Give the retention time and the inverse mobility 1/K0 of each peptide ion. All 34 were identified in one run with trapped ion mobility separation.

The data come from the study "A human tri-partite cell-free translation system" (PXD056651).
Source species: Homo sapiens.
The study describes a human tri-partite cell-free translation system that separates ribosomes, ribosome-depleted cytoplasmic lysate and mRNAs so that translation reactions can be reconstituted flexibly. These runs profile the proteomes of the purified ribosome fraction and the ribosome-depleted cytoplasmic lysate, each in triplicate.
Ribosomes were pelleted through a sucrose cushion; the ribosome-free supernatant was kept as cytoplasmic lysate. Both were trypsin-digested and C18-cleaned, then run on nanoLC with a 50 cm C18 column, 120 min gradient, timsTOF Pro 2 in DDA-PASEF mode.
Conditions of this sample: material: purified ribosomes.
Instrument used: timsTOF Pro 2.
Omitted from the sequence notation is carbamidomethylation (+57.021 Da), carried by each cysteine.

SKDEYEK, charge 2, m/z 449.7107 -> 1/K0 0.775, RT 3.6 min
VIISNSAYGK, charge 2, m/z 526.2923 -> 1/K0 0.864, RT 32.1 min
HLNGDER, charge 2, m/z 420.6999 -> 1/K0 0.756, RT 4.6 min
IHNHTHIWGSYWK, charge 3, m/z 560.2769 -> 1/K0 0.787, RT 36.1 min
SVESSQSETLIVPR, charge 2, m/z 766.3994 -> 1/K0 1.071, RT 53.3 min
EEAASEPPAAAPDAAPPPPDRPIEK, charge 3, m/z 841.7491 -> 1/K0 0.945, RT 45.8 min
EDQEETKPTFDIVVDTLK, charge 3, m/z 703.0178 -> 1/K0 0.902, RT 82.0 min
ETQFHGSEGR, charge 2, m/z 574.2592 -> 1/K0 0.863, RT 9.3 min
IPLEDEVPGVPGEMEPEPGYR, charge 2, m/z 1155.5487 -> 1/K0 1.201, RT 83.8 min
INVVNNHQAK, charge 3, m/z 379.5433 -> 1/K0 0.710, RT 12.1 min
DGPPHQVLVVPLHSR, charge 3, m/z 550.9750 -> 1/K0 0.856, RT 53.7 min
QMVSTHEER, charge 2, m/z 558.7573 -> 1/K0 0.882, RT 9.6 min
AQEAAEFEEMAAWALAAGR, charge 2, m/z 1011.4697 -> 1/K0 1.288, RT 104.4 min
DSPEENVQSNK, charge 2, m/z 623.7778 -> 1/K0 0.876, RT 12.4 min
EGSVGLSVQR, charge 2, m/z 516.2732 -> 1/K0 0.844, RT 31.5 min
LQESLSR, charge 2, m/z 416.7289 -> 1/K0 0.781, RT 19.5 min
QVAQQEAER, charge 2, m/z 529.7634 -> 1/K0 0.850, RT 9.2 min
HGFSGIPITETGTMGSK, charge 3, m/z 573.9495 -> 1/K0 0.896, RT 58.5 min
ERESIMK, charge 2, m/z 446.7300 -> 1/K0 0.761, RT 10.8 min
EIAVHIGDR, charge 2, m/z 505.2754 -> 1/K0 0.842, RT 34.8 min
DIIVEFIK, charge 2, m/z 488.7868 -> 1/K0 0.818, RT 87.6 min
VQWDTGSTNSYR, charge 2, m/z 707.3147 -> 1/K0 0.960, RT 37.5 min
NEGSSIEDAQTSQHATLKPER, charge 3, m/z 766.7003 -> 1/K0 0.973, RT 26.4 min
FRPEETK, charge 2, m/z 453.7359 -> 1/K0 0.794, RT 9.9 min
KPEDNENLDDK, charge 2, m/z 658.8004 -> 1/K0 0.923, RT 9.7 min
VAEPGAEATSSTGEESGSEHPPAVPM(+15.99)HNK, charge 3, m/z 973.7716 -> 1/K0 1.084, RT 29.5 min
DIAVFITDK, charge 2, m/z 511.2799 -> 1/K0 0.849, RT 73.5 min
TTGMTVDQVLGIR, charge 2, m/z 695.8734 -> 1/K0 0.972, RT 78.1 min
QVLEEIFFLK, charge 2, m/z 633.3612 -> 1/K0 0.935, RT 101.7 min
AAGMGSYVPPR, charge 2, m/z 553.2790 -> 1/K0 0.859, RT 38.8 min
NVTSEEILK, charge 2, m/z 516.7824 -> 1/K0 0.846, RT 38.4 min
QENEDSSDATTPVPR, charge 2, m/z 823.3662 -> 1/K0 0.987, RT 24.7 min
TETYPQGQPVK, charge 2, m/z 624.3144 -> 1/K0 0.905, RT 21.9 min
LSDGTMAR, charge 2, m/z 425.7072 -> 1/K0 0.764, RT 14.5 min